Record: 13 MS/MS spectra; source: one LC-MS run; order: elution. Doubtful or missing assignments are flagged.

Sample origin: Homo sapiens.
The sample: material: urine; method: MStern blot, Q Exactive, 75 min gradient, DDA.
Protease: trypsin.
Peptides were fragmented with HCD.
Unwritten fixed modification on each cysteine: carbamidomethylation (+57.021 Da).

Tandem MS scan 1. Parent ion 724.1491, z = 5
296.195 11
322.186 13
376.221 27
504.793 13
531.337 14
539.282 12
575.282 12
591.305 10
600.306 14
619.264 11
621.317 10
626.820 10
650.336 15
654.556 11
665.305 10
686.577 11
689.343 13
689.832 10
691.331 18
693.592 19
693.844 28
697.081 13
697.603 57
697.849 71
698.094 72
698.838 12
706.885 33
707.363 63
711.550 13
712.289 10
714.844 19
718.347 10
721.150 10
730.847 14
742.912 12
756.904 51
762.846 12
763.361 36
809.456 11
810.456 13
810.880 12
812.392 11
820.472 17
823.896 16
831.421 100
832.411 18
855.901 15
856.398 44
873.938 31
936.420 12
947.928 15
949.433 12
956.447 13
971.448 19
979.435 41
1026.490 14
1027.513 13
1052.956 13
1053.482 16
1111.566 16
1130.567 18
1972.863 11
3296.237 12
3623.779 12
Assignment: LTVDKSRWQQGNVFSCSVM(+15.99)HEALHNHYTQK (fairly high)
Error: -0.2 ppm
Interpreted peaks: 707.363 b12^2+, 756.904 b13^2+, 979.435 y16^2+, 873.938 b15^2+, 376.221 y3, 1111.566 y9, 855.901 y14^2+, 650.336 b11^2+, 322.186 int. ALH, 1052.956 y17^2+, 689.343 y11^2+, 698.838 b12-NH3^2+, 762.846 y12^2+, 539.282 y4, 812.392 y13^2+, 296.195 b3-H2O

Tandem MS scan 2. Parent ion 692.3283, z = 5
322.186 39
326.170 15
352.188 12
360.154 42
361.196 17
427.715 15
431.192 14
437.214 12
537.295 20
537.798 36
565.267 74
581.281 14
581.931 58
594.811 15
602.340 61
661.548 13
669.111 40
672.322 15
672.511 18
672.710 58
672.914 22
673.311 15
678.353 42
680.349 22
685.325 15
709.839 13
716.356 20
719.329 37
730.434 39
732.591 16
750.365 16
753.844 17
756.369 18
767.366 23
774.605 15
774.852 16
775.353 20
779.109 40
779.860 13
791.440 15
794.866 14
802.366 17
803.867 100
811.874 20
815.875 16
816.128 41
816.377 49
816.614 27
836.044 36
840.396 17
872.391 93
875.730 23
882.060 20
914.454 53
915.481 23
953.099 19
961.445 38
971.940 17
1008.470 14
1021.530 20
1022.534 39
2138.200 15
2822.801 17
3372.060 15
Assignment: VPFDAATLHTSTAMAAQHGMDDDGTGQKQIWR at M+1 (fairly high)
From protein: Gelsolin (GSN, P06396)
Interpreted peaks: 803.867 y14^2+, 872.391 y15^2+, 602.340 y4, 581.931 y15^3+, 360.154 int. PFD, 730.434 y5, 537.798 y9^2+ isotope, 537.295 y9^2+, 775.353 y13^2+, 971.940 y17^2+, 361.196 y2, 594.811 y10^2+, 431.192 int. PFDA, 794.866 y14-H2O^2+, 709.839 y12^2+

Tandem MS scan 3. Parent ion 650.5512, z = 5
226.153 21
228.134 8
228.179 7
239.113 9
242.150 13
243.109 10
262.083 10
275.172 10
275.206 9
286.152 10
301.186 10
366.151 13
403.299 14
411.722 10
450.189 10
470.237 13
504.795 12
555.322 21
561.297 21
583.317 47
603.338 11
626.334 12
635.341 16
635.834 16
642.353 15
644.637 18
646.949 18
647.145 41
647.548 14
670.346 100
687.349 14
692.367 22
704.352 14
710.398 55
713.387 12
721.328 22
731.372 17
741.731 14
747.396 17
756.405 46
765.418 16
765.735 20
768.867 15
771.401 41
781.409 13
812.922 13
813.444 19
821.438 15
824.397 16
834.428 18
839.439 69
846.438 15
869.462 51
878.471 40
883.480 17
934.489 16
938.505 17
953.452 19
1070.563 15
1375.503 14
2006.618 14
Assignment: REPSLSPKLTCLQNLKWSTAVEFCKKK (high)
Error: -0.4 ppm
From protein: Complement decay-accelerating factor (CD55, P08174)
Interpreted peaks: 670.346 b6, 839.439 y6, 710.398 y5, 869.462 b15^2+, 583.317 b5, 756.405 y12^2+, 647.145 precursor-NH3^5+, 878.471 b8-NH3, 692.367 y11^2+, 555.322 b10^2+, 226.153 int. PK, 646.949 precursor-H2O^5+, 747.396 b19^3+, 938.505 y7, 635.341 b11^2+, 1070.563 y17^2+, 821.438 y6-H2O, 642.353 a6, 403.299 y3, 812.922 b14^2+, 470.237 b4, 242.150 int. LQ, 626.334 b11-H2O^2+, 504.795 b9^2+, 243.109 int. QN, 286.152 b2, 262.083 int. TC, 275.206 y2, 228.134 int. NL

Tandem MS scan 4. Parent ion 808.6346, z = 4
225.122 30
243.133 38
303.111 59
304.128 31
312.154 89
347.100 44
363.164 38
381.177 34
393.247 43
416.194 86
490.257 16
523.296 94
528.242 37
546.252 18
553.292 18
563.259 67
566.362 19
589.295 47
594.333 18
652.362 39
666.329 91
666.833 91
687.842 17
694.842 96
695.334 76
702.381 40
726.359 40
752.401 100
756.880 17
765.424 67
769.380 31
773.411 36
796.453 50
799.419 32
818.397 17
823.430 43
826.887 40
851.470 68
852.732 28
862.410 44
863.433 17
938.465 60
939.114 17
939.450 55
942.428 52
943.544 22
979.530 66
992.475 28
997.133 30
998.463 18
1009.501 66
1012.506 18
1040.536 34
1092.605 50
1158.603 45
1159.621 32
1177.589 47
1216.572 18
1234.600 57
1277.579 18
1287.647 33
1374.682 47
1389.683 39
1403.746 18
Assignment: ELSSFIDKGQELCADYSENTFTEYKKK at M+1 (fairly high)
From protein: Vitamin D-binding protein (GC, P02774)
Interpreted peaks: 312.154 b3-H2O, 1234.600 b11, 942.428 y15^2+, 796.453 y6, 1374.682 y11, 1158.603 y9, 862.410 y14^2+, 347.100 int. CAD, 826.887 y13^2+, 243.133 b2, 363.164 int. NTF, 1287.647 y10, 769.380 y12^2+, 225.122 b2-H2O, 566.362 y4, 546.252 b5-H2O, 1216.572 b11-H2O, 1277.579 y21^2+, 687.842 y11^2+
Likely also present: VLPDVLQVSAAPPGPR [z=2] - 523.296 y5, 594.333 y6, 752.401 y8, 851.470 y9, 979.530 y10, 1092.605 y11

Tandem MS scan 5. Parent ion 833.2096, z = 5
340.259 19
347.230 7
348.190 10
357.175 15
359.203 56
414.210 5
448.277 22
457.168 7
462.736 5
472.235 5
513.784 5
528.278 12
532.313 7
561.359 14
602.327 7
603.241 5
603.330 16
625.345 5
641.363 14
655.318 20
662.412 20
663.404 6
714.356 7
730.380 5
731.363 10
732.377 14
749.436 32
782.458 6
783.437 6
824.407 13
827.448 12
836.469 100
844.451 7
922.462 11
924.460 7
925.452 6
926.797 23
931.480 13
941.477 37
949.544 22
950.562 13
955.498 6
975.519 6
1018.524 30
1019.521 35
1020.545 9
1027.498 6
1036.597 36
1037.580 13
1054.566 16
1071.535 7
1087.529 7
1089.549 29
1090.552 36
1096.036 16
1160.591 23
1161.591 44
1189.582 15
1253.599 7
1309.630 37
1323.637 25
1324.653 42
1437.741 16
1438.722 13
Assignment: VQWKVDNALQSGNSQESVTEQDSKDSTYSLSSTLTLSK at M+1 (fairly high)
Interpreted peaks: 836.469 y8, 1309.630 b12-NH3, 941.477 b8, 1036.597 y10, 749.436 y7, 949.544 y9, 448.277 y4, 662.412 y6, 655.318 b12-NH3^2+, 1096.036 y20^2+, 1054.566 b9, 561.359 y5, 924.460 b8-NH3, 347.230 y3, 1087.529 y20-NH3^2+, 1253.599 y23^2+, 1027.498 b19-H2O^2+, 462.736 b8-NH3^2+, 414.210 b3

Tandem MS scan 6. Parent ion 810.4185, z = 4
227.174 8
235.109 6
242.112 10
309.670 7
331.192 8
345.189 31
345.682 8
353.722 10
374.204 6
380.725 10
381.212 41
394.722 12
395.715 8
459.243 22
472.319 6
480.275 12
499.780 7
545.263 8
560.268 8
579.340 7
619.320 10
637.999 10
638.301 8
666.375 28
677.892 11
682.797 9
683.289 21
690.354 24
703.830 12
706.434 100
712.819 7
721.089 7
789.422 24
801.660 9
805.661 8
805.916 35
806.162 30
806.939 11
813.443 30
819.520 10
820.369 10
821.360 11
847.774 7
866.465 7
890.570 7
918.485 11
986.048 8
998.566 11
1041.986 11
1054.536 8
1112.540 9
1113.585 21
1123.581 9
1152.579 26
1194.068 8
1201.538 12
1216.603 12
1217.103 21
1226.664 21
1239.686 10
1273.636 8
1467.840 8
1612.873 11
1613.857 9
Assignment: QLKEHAVEGDCDFQLLKLDGKFSVVYAK at M+1 (low); or Q(+0.98)LKEHAVEGDCDFQLLKLDGKFSVVYAK (low); or QLKEHAVEGDCDFQ(+0.98)LLKLDGKFSVVYAK (very low)
From protein: Alpha-2-HS-glycoprotein (AHSG, P02765)
Interpreted peaks for the leading candidate: 381.212 y3, 805.916 precursor-NH3^4+, 345.189 b6-H2O^2+, 813.443 y7, 806.162 precursor-NH3^4+ isotope, 666.375 y6, 690.354 b6-NH3, 789.422 b7-NH3, 459.243 b8-H2O^2+, 1113.585 y10, 1226.664 y11, 1217.103 y21^2+ isotope, 683.289 b12-NH3^2+, 1216.603 y21^2+, 480.275 y4, 394.722 b7-H2O^2+, 677.892 y12^2+, 998.566 y9, 918.485 b8-NH3, 619.320 b5-NH3, 820.369 b14-H2O^2+, 682.797 b12-H2O^2+, 1123.581 y19^2+, 545.263 b10-H2O^2+, 227.174 int. LL, 1467.840 y13, 805.661 precursor-H2O^4+, 345.682 b6-NH3^2+, 986.048 y17^2+, 1054.536 b18-NH3^2+, 499.780 y9^2+, 579.340 y5, 309.670 b5-H2O^2+

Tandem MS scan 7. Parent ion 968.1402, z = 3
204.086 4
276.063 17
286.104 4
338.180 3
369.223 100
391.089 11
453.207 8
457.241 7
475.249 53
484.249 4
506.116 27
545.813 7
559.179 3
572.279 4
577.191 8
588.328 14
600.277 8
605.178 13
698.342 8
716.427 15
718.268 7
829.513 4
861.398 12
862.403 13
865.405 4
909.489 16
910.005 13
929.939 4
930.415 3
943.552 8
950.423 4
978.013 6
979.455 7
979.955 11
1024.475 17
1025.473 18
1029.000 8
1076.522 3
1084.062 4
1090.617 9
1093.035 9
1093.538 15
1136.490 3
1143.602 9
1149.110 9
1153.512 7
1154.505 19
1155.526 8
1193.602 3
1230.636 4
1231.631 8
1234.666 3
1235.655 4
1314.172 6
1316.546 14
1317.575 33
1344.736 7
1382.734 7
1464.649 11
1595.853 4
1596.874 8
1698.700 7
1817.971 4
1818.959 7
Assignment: DCDDVLQTHPSGTQSGIFNIKLPGSSK at M+1 (fairly high)
From protein: Fibrinogen alpha chain (FGA, P02671)
Interpreted peaks: 475.249 y5, 506.116 b4, 276.063 b2, 909.489 y18^2+, 716.427 y7, 588.328 y6, 605.178 b5, 391.089 b3, 1149.110 y22^2+, 1090.617 y10, 943.552 y9, 577.191 a5, 718.268 b6, 545.813 y10^2+, 1818.959 y18 isotope, 457.241 y5-H2O, 1698.700 b16, 978.013 y19^2+, 1084.062 y21-NH3^2+, 1817.971 y18, 829.513 y8

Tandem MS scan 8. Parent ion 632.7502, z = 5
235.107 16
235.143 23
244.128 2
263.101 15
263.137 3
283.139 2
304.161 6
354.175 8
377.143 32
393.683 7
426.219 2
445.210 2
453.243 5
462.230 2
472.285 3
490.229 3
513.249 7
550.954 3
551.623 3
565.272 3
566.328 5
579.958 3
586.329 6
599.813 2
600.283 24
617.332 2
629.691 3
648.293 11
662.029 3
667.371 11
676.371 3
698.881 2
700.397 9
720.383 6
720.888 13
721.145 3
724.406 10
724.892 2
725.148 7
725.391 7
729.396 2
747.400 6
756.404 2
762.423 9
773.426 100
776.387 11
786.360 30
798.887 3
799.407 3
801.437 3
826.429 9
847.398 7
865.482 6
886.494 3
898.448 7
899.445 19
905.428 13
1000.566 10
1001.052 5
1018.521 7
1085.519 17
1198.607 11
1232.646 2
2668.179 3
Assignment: YVNKEIQNAVNGVKQIKTLIEKTNEER at M+1 (medium); or YVNKEIQNAVN(+0.98)GVKQIKTLIEKTNEER (very low)
From protein: Clusterin (CLU, P10909)
Interpreted peaks for the leading candidate: 235.143 a2, 905.428 y7, 667.371 y17^3+, 776.387 y6, 648.293 y5, 1000.566 y17^2+, 700.397 y18^3+, 1018.521 y8, 865.482 y14^2+, 304.161 y2, 747.400 b6, 801.437 y13^2+, 263.137 b2, 1232.646 y10, 729.396 b6-H2O

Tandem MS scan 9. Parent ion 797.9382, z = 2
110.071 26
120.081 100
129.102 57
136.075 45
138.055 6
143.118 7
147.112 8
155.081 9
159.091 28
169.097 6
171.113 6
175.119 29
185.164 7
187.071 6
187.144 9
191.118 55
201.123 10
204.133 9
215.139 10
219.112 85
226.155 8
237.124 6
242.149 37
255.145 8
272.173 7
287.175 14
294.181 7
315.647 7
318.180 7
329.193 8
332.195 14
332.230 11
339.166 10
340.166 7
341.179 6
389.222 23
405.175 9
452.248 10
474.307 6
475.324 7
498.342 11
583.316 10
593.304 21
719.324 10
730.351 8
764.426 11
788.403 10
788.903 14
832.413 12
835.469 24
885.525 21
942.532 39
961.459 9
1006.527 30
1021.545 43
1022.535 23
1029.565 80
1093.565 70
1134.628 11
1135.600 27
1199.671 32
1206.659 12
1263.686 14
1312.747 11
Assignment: AFIQ(+0.98)LWAFDAVKGK (fairly high)
Error: +4.0 ppm
From protein: Protein AMBP (AMBP, P02760)
Interpreted peaks: 120.081 immonium F, 219.112 b2, 129.102 y1-H2O, 191.118 a2, 1021.545 y9, 159.091 immonium W, 835.469 y8, 332.195 b3, 1263.686 y11, 1134.628 y10, 764.426 y7, 332.230 y3, 204.133 y2, 405.175 int. AFDA, 147.112 y1

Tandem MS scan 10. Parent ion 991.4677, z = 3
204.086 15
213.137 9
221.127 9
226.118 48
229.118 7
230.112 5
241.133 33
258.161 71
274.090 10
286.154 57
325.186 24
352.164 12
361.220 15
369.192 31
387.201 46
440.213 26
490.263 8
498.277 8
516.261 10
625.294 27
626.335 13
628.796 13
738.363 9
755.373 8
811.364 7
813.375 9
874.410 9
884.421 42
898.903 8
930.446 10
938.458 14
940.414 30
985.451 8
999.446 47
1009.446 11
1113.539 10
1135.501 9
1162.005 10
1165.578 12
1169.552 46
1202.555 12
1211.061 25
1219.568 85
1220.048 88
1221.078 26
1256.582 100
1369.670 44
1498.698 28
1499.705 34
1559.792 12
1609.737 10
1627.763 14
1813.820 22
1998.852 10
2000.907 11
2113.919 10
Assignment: WVTFPQVDGQWEELSGLDEEQHSVR at M+1 (fairly high)
From protein: Ephrin type-B receptor 4 (EPHB4, P54760)
Interpreted peaks: 1256.582 y11, 1219.568 y21^2+, 258.161 a2, 286.154 b2, 226.118 int. PQ, 999.446 y8, 387.201 b3, 1169.552 y10, 1369.670 y12, 884.421 y7, 1499.705 y13 isotope, 369.192 b3-H2O, 1498.698 y13, 625.294 int. PQVDGQ, 440.213 int. PQVD, 1211.061 y21-NH3^2+, 325.186 int. PQV, 1813.820 y15, 361.220 y3, 1627.763 y14, 628.796 y11^2+, 626.335 y5, 1609.737 y14-H2O, 2113.919 y18, 516.261 b4-H2O, 985.451 precursor-NH3^3+, 755.373 y6, 898.903 y15-NH3^2+, 498.277 y4, 229.118 int. LD

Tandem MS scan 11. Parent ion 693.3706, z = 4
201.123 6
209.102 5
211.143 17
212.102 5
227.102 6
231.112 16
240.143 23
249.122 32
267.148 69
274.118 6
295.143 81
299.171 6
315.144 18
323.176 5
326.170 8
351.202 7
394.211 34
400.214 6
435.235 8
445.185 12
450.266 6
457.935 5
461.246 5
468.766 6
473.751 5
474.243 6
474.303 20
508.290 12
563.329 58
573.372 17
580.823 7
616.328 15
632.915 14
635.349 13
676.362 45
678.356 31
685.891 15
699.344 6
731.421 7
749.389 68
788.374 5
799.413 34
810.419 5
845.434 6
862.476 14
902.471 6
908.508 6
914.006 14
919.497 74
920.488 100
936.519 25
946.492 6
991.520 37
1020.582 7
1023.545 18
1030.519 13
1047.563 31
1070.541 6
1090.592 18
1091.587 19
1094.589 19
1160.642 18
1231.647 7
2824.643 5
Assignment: EFWQLLRDPNTPLLQGIADYRPK (fairly high)
Error: -2.5 ppm
From protein: Transcobalamin-2 (TCN2, P20062)
Interpreted peaks: 919.497 y8, 749.389 y6, 563.329 y4, 799.413 b6-H2O, 249.122 a2, 1047.563 y9, 678.356 y5, 1160.642 y10, 685.891 y12^2+, 862.476 y7, 445.185 b3-H2O, 580.823 y10^2+, 1070.541 b8-H2O, 902.471 y8-NH3, 946.492 b16-NH3^2+, 299.171 int. LQG

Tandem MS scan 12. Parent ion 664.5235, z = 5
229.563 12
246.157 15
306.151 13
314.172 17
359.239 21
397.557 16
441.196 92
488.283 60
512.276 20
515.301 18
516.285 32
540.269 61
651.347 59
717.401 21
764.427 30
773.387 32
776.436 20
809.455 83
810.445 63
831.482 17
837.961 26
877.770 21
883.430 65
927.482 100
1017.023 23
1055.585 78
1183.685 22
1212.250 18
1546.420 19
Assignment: PEVDVMCTAFHDNEETFLKKYLYEIAR (fairly high)
Error: +2.2 ppm
From protein: Albumin (ALB, P02768)
Interpreted peaks: 927.482 y7, 441.196 b4, 1055.585 y8, 883.430 y21^3+, 540.269 b5, 488.283 y4, 651.347 y5, 764.427 y6, 1183.685 y9, 359.239 y3, 314.172 int. VDV, 246.157 y2

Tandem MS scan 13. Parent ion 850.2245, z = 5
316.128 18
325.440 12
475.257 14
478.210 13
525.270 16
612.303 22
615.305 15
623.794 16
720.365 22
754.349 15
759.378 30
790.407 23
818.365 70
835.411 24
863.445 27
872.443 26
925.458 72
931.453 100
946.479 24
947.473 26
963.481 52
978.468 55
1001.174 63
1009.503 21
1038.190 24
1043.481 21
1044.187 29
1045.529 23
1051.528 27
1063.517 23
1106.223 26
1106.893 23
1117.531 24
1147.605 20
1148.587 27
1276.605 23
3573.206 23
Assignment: SMGGKEDLIWELLNQAQEHFGKDKSKEFQLFSSPHGK at M+1 (very low); or SMGGKEDLIWELLN(+0.98)QAQEHFGKDKSKEFQLFSSPHGK (very low); or SMGGKEDLIWELLNQAQ(+0.98)EHFGKDKSKEFQLFSSPHGK (very low); or SMGGKEDLIWELLNQ(+0.98)AQEHFGKDKSKEFQLFSSPHGK (very low)
Interpreted peaks for the leading candidate: 931.453 b9, 925.458 y24^3+, 818.365 b8, 759.378 y7, 1117.531 b10, 612.303 y6, 1147.605 y10, 525.270 y5, 623.794 b11^2+